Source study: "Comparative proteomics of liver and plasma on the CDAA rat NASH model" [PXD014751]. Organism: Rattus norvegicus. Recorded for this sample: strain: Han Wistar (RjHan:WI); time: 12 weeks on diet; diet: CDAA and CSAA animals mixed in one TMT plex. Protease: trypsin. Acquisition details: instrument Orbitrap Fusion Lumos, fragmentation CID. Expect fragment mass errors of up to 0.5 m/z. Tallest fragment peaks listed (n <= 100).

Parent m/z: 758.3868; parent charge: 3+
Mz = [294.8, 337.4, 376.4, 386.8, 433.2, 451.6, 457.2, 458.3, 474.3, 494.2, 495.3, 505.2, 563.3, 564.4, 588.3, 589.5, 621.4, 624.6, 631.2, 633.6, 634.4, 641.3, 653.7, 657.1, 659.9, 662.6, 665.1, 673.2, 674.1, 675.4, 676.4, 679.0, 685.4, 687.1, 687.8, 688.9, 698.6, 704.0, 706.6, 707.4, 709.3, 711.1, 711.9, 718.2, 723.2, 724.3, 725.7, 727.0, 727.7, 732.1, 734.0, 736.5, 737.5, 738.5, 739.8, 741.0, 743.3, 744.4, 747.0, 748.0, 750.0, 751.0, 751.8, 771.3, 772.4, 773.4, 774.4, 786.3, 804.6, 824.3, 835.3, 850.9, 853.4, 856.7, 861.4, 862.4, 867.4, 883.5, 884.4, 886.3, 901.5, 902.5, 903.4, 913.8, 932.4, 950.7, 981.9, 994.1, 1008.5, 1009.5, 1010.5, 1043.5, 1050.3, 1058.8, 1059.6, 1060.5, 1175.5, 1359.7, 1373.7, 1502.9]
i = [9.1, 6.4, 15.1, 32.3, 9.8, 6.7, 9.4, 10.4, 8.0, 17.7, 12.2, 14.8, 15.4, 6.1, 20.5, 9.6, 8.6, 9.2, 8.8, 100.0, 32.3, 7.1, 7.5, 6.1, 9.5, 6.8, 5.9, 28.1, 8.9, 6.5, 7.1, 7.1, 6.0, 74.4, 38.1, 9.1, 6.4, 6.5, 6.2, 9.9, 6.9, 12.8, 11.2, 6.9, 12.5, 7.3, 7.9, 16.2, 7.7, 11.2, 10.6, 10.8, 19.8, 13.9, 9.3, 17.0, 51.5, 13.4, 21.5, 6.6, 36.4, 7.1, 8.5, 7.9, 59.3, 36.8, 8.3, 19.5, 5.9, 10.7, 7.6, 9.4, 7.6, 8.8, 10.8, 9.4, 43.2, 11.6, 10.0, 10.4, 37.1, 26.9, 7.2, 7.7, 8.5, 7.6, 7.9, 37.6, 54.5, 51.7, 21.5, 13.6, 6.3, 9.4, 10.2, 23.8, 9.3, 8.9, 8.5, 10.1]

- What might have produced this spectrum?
  (+229.16)-AFDPSNM(+15.99)PPGIEPSPDK(+229.16)
Probability correct: 99%

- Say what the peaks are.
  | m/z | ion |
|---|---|
| 376.4 | y1 |
| 588.3 | y3 |
| 294.8 | y3(2+) |
| 675.4 | y4 |
| 772.4 | y5 |
| 386.8 | y5(2+) |
| 901.5 | y6 |
| 633.6 | y10(2+) |
| 563.3 | b3 |
| 861.4 | b6 |
| 1008.5 | b7 |
| 687.1 | b11(2+) |
| 474.3 | y2-NH3 |
| 621.4 | b10-H2O(2+) |
| 564.4 | b3 M+1 |
| 773.4 | y5 M+1 |
| 902.5 | y6 M+1 |

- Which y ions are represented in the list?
  y1, y3, y4, y5, y6 and y10.

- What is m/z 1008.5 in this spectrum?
  The ion b7 accounts for m/z 1008.5: the first 7 residues (AFDPSNM), charge 1+.

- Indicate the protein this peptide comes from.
  Catalase (Cat, P04762), residues 333 to 349 (shared; other genes: 1).

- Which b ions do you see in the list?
  b3, b6, b7 and b11.